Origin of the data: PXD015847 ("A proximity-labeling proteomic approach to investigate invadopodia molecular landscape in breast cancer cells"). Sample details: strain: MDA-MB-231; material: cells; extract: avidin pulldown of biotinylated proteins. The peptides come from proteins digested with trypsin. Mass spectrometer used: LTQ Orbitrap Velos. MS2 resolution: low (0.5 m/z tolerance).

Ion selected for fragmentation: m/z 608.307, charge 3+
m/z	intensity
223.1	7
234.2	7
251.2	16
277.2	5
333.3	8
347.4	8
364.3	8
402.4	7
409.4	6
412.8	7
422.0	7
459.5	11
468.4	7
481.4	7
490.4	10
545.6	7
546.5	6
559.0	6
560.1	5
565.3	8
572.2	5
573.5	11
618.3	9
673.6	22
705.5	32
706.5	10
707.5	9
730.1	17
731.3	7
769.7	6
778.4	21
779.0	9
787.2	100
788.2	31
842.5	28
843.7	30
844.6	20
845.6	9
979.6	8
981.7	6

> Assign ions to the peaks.
402.4,y4
618.3,y6 +SE
705.5,y7 +S
842.5,y8 +H
422.0,y8²⁺
979.6,y9 +H
490.4,y9²⁺
559.0,y10²⁺ +H
673.6,y13²⁺ +SAA
730.1,y14²⁺ +L
787.2,y15²⁺ +N
843.7,y16²⁺ +L
251.2,b2 +HL
565.3,b5 +NLS
981.7,b9
412.8,y8-H2O²⁺
347.4,b3-H2O
706.5,y7 iso1

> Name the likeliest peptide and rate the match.
HLNLSAAHHHSSEGLGR 0.99

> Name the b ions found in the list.
b2, b5 and b9.